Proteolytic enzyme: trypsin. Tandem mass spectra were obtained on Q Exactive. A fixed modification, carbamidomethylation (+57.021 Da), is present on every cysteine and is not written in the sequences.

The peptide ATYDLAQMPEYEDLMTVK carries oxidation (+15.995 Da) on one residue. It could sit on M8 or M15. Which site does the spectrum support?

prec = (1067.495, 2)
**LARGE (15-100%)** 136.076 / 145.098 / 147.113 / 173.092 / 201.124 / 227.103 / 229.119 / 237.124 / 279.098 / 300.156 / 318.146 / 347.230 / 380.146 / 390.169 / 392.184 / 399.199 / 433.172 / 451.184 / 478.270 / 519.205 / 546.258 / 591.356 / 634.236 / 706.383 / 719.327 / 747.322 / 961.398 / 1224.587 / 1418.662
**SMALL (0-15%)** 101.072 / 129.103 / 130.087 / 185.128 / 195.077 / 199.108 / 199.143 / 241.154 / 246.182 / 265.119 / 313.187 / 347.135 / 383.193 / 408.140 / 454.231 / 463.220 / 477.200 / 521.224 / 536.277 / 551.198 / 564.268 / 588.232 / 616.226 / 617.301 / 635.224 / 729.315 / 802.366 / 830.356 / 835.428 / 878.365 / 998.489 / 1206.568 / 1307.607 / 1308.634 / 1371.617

Putting the modification on M8 matches y4 at 478.270, y5 at 591.356 and y10 at 1224.587; putting it on M15 does not. The modification resides on M8; written in full, ATYDLAQM[Oxidation]PEYEDLMTVK.

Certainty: very strong, 99%
Peak labels: immonium Q = 101.072, y1-H2O = 129.103, y1-NH3 = 130.087, immonium Y = 136.076, a2 = 145.098, y1 = 147.113, b2 = 173.092, LA internal = 185.128, PE-CO internal = 199.108, TV internal = 201.124, PE internal = 227.103, DL internal = 229.119, TY-CO internal = 237.124, y2 = 246.182, TY internal = 265.119, YD internal = 279.098, DLA internal = 300.156, LAQ internal = 313.187, b3-H2O = 318.146, y3 = 347.230, TYD internal = 380.146, PEY internal = 390.169, YDL internal = 392.184, YED internal = 408.140, b4-H2O = 433.172, b4 = 451.184, YDLA internal = 463.220, y4 = 478.270, YEDL internal = 521.224, b5-H2O = 546.258, b5 = 564.268, y5 = 591.356, PEYED internal = 634.236, y6 = 706.383, PEYEDL internal = 747.322, y7 = 835.428, y8 = 998.489, y10-H2O = 1206.568, y10 = 1224.587, y11 = 1371.617